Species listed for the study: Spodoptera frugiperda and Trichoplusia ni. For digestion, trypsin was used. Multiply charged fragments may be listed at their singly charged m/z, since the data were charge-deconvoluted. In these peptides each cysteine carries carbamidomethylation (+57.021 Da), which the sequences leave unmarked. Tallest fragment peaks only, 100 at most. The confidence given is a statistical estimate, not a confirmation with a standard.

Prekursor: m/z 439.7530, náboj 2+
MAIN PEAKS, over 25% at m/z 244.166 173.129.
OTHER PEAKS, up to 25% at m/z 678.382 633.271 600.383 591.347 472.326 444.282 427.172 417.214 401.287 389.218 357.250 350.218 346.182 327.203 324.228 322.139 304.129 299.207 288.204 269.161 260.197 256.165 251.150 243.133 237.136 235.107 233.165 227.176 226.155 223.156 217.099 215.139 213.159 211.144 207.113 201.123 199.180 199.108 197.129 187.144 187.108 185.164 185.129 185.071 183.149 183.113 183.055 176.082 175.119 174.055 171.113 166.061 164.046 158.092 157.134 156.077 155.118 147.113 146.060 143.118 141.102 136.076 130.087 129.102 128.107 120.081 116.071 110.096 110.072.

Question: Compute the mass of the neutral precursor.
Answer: The expression (m/z − 1.00728) × 2 evaluates to 877.491 Da.

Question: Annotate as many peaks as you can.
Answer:
mz,ion
147.113,y1 +K
244.166,y2 +P
357.250,y3 +L
444.282,y4 +S
591.347,y5 +F
678.382,y6 +S
201.123,b2 +TV
129.102,y1-H2O
130.087,y1-NH3
226.155,y2-H2O
183.113,b2-H2O
417.214,b4-H2O
173.129,a2
183.149,int. LP-CO
187.108,int. VS
207.113,int. SF-CO
211.144,int. LP
217.099,int. SF-H2O
235.107,int. SF
304.129,int. SFS-H2O
322.139,int. SFS
120.081,imm. F

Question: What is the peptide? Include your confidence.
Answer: TVSFSLPK (firm, 99%)

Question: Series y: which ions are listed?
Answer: y1, y2, y3, y4, y5 and y6.

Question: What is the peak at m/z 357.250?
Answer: The peak at m/z 357.250 belongs to y3, i.e. the last 3 residues (LPK), charge 1+.